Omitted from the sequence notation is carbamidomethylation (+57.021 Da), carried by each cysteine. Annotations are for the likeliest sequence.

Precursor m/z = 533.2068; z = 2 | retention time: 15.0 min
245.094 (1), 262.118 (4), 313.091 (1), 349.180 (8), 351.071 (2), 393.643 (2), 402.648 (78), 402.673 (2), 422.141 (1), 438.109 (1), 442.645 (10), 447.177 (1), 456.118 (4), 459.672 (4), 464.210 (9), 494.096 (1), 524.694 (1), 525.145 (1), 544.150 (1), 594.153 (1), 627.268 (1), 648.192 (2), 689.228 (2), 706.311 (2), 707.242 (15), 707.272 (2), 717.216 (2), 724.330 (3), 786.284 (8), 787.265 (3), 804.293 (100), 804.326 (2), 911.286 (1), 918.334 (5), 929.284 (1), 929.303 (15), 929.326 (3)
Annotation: 349.180 = y3 | 464.210 = y4 | 707.242 = y5 | 804.293 = y6 | 402.648 = y6^2 | 918.334 = y7 | 459.672 = y7^2 | 262.118 = b2 | 447.177 = y4-17 | 689.228 = y5-18 | 786.284 = y6-18 | 787.265 = y6-17 | 393.643 = y6-18^2 | 245.094 = b2-17 | 524.694 = prec-17^2 | 456.118 = int PY(ph)D
Candidate sequences:
#1 FNPY(ph)DSSR, very high
PTMs: phosphorylation on Y4
Theoretical neutral mass: 1064.3964 Da
Precursor mass error: +2.4 ppm
Matched intensity: 81%
Cleavages seen: 5 of 7
Protein's organism: Homo sapiens
Order taken from the database: S6-R8

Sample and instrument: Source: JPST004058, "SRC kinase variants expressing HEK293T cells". The biological source of the sample is Homo sapiens. The sample: strain: HEK293T; material: cell lysate; extract: TiO2 phosphopeptide enrichment. Enzymatic digestion was performed using trypsin.